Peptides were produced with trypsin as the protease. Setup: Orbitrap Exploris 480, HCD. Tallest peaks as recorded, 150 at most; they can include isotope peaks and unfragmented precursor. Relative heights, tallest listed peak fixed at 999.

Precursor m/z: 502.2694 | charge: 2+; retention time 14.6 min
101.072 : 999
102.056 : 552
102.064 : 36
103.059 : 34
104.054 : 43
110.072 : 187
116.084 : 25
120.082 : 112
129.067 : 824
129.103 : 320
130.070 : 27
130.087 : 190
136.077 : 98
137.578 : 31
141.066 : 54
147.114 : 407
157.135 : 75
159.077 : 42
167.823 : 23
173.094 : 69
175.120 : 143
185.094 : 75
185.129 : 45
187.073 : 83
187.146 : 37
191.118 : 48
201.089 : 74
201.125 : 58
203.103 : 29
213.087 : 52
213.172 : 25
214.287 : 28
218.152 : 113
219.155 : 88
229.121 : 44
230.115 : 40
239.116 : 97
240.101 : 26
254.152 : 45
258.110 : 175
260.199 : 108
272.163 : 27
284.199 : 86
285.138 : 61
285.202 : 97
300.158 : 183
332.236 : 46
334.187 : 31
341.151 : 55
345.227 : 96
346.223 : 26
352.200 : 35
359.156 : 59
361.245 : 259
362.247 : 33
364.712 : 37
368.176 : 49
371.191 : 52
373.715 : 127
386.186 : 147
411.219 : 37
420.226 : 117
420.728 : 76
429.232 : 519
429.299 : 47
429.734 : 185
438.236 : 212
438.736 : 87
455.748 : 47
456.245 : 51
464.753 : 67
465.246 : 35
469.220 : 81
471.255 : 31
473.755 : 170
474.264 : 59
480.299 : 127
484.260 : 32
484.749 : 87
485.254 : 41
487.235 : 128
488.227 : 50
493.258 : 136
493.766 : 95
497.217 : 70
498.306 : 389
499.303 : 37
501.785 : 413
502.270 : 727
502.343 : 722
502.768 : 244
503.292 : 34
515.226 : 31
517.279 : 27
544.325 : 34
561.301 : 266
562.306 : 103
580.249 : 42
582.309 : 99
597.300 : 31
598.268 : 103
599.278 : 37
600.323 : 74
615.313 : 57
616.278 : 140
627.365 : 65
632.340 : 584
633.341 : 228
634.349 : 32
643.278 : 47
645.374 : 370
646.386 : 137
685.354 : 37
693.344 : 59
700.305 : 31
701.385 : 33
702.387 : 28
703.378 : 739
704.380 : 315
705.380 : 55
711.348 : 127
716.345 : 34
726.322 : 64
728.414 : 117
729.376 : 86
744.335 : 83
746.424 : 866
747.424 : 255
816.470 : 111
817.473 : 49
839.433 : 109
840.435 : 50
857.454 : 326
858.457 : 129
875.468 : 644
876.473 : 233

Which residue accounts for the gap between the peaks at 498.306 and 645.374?
The peaks are 147.068 apart, matching phenylalanine (F) with residue mass 147.068.

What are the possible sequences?
GAETFHTLK [99%]

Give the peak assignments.
101.07 → a2
102.06 → immonium E
103.06 → immonium E 13C
110.07 → immonium H
120.08 → immonium F
129.07 → b2
129.10 → y1-H2O
130.07 → b2 13C
130.09 → y1-NH3
147.11 → y1
173.09 → internal AE-CO
201.09 → internal AE
230.12 → a3
239.12 → internal HT
240.10 → b3-H2O
258.11 → b3
260.20 → y2
285.14 → internal FH
334.19 → internal HTL-H2O
341.15 → b4-H2O
352.20 → internal HTL
359.16 → b4
361.25 → y3
362.25 → y3 13C
364.71 → y6-H2O²⁺
368.18 → internal TFH-H2O
373.72 → y6²⁺
386.19 → internal TFH
429.23 → y7-H2O²⁺
429.73 → y7-H2O²⁺ 13C
438.24 → y7²⁺
438.74 → y7²⁺ 13C
464.75 → y8-H2O²⁺
465.25 → y8-NH3²⁺
473.76 → y8²⁺
480.30 → y4-H2O
487.24 → internal TFHT
493.26 → precursor-H2O²⁺
498.31 → y4
515.23 → internal ETFH
627.37 → y5-H2O
645.37 → y5
716.35 → a7
726.32 → b7-H2O
728.41 → y6-H2O
744.34 → b7
746.42 → y6
747.42 → y6 13C
857.45 → y7-H2O
858.46 → y7-H2O 13C
875.47 → y7
876.47 → y7 13C

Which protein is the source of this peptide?
Enolase (eno, A0A4P6HMR9, Solidesulfovibrio carbinolicus), residues 182 to 190.